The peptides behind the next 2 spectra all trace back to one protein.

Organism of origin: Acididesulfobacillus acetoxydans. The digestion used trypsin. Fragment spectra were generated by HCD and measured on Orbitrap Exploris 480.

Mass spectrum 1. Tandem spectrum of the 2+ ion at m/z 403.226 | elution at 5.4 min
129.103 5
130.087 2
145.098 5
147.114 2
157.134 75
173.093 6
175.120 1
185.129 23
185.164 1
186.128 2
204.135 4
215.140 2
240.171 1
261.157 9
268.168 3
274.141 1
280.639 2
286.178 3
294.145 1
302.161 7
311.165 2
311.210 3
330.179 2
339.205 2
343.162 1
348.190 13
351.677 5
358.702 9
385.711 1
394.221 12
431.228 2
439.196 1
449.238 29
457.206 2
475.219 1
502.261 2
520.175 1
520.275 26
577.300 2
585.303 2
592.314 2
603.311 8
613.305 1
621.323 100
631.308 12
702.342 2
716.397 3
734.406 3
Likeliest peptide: ALTATSGGK
Reliability: 99%
Next best: -
Assigned peaks:
  129.103 y1-H2O+
  130.087 y1-NH3+
  145.098 TA-CO internal
  147.114 y1+
  157.134 a2+
  173.093 TA internal
  185.129 b2+
  204.135 y2+
  215.140 LT internal
  261.157 y3+
  268.168 b3-H2O+
  274.141 TAT internal
  286.178 b3+
  302.161 y7-H2O++
  311.165 y7++
  330.179 y4-H2O+
  339.205 b4-H2O+
  348.190 y4+
  358.702 y8-H2O++
  394.221 p-H2O++
  431.228 y5-H2O+
  449.238 y5+
  502.261 y6-H2O+
  520.275 y6+
  603.311 y7-H2O+
  621.323 y7+
  716.397 y8-H2O+
  734.406 y8+

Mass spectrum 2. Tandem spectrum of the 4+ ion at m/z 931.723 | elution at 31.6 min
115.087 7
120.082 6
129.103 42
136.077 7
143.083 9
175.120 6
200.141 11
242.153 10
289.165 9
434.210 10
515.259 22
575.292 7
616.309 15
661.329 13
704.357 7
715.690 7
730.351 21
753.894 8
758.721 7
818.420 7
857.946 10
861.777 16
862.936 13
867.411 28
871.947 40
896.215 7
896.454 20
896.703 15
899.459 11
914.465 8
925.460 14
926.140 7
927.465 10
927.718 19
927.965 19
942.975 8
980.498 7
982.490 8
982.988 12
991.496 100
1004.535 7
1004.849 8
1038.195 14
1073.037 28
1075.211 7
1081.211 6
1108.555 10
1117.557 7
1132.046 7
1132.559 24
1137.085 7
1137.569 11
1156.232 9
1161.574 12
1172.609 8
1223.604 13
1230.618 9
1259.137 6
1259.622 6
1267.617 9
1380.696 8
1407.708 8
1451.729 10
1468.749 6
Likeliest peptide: AAVNEQTYKDFLAKYPSYQVALDQLHNTPENR
Reliability: 99%
Next best: -
Assigned peaks:
  115.087 a2+
  120.082 imm F
  136.077 imm Y
  143.083 b2+
  175.120 y1+
  200.141 AK internal
  242.153 b3+
  289.165 y2+
  434.210 y7++
  515.259 y4+
  616.309 y5+
  661.329 y17+++
  704.357 y12++
  715.690 y18+++
  730.351 y6+
  753.894 y13++
  862.936 b15-H2O++
  867.411 y7+
  871.947 b15++
  899.459 y15++
  927.465 p-NH3++++
  927.718 p-NH3++++ 13C
  927.965 p-NH3++++ 13C2
  942.975 y16++
  980.498 y8+
  982.490 y17-H2O++
  982.988 y17-NH3++
  991.496 y17++
  1073.037 y18++
  1108.555 y9+
  1137.085 y19++
  1161.574 y29+++
  1172.609 y20++
  1223.604 y10+
  1267.617 b11+
  1380.696 b12+
  1407.708 y12+
  1451.729 b13+

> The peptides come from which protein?
Bacterial extracellular solute-binding protein (DEACI_1310, A0A8S0XVX2).

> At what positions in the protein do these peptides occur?
ALTATSGGK (186-194), AAVNEQTYKDFLAKYPSYQVALDQLHNTPENR (363-394).

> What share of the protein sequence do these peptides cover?
Of the 450 residues in the protein, the peptides cover 41, or 9%.